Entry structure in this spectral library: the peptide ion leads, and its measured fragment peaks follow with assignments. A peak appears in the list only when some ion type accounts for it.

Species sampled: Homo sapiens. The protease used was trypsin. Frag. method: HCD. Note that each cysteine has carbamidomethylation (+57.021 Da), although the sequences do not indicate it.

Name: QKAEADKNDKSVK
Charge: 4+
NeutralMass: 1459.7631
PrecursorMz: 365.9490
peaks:
> (102.055 12%) "imm(E)"
> (129.102 99%) "y1-H2O"
> (130.086 22%) "y1-NH3"
> (147.113 33%) "y1"
> (240.133 15%) "b2-NH3"
> (311.170 14%) "b3-NH3"
> (333.214 18%) "y3"
> (335.517 14%) "y9 3+"
> (361.446 31%) "p-H2O 4+"
> (361.693 100%) "p-NH3 4+"
> (361.943 63%) "p-NH3 4+ iso1"
> (402.212 4%) "y11 3+"
> (409.740 10%) "y7 2+"
> (438.892 5%) "b12 3+"
> (439.228 11%) "b4-H2O"
> (440.213 10%) "b4-NH3"
> (461.308 4%) "y4"
> (467.250 11%) "y8 2+"
> (491.733 4%) "b9-H2O 2+"
> (502.770 9%) "y9 2+"
> (503.273 9%) "y9 2+ iso1"
Confidence: 99%

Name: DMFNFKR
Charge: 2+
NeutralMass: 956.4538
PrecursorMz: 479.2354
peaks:
> (120.082 37%) "imm(F)"
> (158.093 3%) "y1-NH3"
> (175.120 37%) "y1"
> (219.081 61%) "a2"
> (229.066 4%) "b2-H2O"
> (234.125 4%) "internal-FN-CO"
> (247.076 23%) "b2"
> (262.120 11%) "internal-FN"
> (276.172 4%) "internal-FK"
> (282.667 4%) "y4 2+"
> (286.189 4%) "y2-NH3"
> (303.215 8%) "y2"
> (347.690 3%) "y5-NH3 2+"
> (356.202 24%) "y5 2+"
> (421.723 12%) "y6 2+"
> (433.260 2%) "y3-NH3"
> (450.285 27%) "y3"
> (470.227 2%) "p-H2O 2+"
> (547.301 21%) "y4-NH3"
> (564.328 69%) "y4"
> (694.369 16%) "y5-NH3"
> (711.397 100%) "y5"
Confidence: 99%

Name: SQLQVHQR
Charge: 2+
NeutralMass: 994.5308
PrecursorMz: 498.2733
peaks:
> (101.072 3%) "imm(Q)"
> (110.072 18%) "imm(H)"
> (175.119 15%) "y1"
> (188.103 4%) "a2"
> (198.087 3%) "b2-H2O"
> (199.072 9%) "b2-NH3"
> (216.098 100%) "b2"
> (242.150 7%) "internal-QL"
> (303.177 19%) "y2"
> (325.672 3%) "y5-NH3 2+"
> (329.182 16%) "b3"
> (334.185 3%) "y5 2+"
> (390.728 25%) "y6 2+"
> (423.210 3%) "y3-NH3"
> (440.237 44%) "y3"
> (446.243 8%) "y7-NH3 2+"
> (454.757 3%) "y7 2+"
> (457.241 7%) "b4"
> (489.267 4%) "p-H2O 2+"
> (489.758 6%) "p-NH3 2+"
> (539.305 44%) "y4"
> (556.310 4%) "b5"
> (650.337 6%) "y5-NH3"
> (667.364 65%) "y5"
> (693.369 4%) "b6"
> (763.422 6%) "y6-NH3"
> (780.449 90%) "y6"
Confidence: 99%

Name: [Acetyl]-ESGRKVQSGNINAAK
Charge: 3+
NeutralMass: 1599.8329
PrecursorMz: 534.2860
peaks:
> (101.072 35%) "imm(Q)"
> (147.113 9%) "y1"
> (218.150 10%) "y2"
> (257.125 9%) "internal-NAA"
> (289.187 11%) "y3"
> (403.230 28%) "y4"
> (442.733 47%) "y9-H2O 2+"
> (454.205 35%) "b4-H2O"
> (455.189 13%) "b4-NH3"
> (472.215 36%) "b4"
> (516.314 12%) "y5"
> (630.358 8%) "y6"
> (681.368 12%) "b6-H2O"
> (682.348 9%) "b6-NH3"
> (687.380 34%) "y7"
> (699.379 20%) "b6"
> (774.412 100%) "y8"
> (884.462 9%) "y9-H2O"
> (885.443 42%) "y9-NH3"
> (902.470 43%) "y9"
Confidence: 98%

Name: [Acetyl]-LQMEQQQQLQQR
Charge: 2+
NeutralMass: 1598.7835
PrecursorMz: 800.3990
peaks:
> (175.119 81%) "y1"
> (242.150 31%) "internal-QL"
> (303.177 45%) "y2"
> (414.210 19%) "y3-NH3"
> (415.201 69%) "b3"
> (431.235 72%) "y3"
> (516.247 16%) "a4"
> (544.243 33%) "b4"
> (544.319 70%) "y4"
> (672.303 21%) "b5"
> (672.378 69%) "y5"
> (783.410 28%) "y6-NH3"
> (911.469 34%) "y7-NH3"
> (928.496 86%) "y7"
> (1039.529 34%) "y8-NH3"
> (1056.552 83%) "y8"
> (1168.567 25%) "y9-NH3"
> (1185.595 100%) "y9"
Confidence: 99%